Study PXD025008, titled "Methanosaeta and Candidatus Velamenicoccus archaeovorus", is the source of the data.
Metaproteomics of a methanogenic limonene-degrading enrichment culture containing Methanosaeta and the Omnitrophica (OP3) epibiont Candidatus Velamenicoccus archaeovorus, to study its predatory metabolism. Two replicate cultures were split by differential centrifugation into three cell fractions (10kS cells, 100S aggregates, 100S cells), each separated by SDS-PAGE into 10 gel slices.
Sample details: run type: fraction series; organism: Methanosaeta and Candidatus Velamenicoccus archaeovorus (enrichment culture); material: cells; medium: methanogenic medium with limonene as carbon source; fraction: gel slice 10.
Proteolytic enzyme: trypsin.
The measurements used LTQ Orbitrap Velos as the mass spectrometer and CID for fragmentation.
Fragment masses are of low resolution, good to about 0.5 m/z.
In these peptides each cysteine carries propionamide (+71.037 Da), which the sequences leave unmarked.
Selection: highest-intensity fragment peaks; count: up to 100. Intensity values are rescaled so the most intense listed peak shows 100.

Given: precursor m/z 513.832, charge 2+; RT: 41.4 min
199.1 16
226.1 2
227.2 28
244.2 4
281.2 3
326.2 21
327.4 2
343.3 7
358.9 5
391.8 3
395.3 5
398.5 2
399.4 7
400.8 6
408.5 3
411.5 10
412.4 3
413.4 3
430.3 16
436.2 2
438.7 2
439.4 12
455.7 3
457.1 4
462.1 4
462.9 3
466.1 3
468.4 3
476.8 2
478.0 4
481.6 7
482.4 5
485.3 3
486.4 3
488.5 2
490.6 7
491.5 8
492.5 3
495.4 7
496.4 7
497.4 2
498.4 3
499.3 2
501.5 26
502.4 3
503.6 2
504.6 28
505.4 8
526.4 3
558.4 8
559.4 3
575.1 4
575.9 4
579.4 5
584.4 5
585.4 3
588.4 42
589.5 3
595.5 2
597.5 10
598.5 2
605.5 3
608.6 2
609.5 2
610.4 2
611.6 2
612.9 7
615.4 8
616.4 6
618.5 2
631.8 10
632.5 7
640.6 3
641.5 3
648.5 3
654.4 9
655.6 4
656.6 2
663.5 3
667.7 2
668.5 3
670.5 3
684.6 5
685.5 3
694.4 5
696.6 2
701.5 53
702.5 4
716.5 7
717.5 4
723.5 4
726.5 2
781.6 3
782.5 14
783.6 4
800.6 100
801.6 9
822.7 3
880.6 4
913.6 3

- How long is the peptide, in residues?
  The peptide has 10 residues.

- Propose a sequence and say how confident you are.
  ILVLSASPVK
Confidence in the match: 99%

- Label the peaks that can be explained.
    199.1 a2
  227.2 b2
  326.2 b3 or y3-NH3
  343.3 y3
  430.3 y4
  439.4 b4
  501.5 y5
  502.4 y5 13C
  526.4 b5
  579.4 b6-H2O
  588.4 y6
  589.5 y6 13C
  597.5 b6
  598.5 b6 13C
  701.5 y7
  702.5 y7 13C
  781.6 b8
  782.5 y8-H2O
  800.6 y8
  801.6 y8 13C
  880.6 b9
  913.6 y9

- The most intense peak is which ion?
  The ion y8 accounts for m/z 800.6: the last 8 residues (VLSASPVK), charge 1+.

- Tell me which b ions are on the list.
  b2, b4, b5, b6, b8 and b9.

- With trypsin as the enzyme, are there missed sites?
  It has none.